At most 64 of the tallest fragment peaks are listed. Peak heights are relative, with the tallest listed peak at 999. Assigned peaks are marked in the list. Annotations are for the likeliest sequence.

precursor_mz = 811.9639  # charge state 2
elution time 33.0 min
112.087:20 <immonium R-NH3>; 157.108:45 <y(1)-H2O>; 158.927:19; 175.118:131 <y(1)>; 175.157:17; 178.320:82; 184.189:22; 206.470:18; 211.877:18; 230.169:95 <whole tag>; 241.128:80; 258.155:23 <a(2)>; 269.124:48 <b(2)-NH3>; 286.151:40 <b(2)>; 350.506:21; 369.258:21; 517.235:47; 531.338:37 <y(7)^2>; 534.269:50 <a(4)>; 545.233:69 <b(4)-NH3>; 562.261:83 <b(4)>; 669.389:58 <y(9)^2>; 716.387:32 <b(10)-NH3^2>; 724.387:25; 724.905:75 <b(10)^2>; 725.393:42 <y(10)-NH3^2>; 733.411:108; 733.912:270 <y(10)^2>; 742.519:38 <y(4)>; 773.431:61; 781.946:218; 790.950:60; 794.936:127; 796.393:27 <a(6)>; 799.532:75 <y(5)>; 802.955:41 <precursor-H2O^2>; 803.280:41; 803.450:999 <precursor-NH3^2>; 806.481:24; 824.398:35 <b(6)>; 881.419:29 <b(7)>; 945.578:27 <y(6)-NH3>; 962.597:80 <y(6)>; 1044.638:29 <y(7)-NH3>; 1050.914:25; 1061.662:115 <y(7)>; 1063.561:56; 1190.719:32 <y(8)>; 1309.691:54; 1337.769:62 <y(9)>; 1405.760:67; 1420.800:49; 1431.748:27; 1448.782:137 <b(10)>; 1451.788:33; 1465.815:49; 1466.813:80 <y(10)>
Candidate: REFEVYGPIK[TMT6plex]R [secure]
PTMs: a TMT 6/10/11-plex tag on K10
Mass error: -0.7 ppm
Matched intensity: 68%
Bond coverage: 8 of 10
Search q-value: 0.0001
Precursor neutral mass: 1621.913 Da

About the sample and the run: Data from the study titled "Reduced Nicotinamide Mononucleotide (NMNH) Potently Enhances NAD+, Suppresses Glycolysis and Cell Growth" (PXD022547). Species sampled: Homo sapiens. Sample details: material: cultured cells. Protease for the digest: trypsin. Data were collected with HCD fragmentation on Orbitrap Fusion Lumos.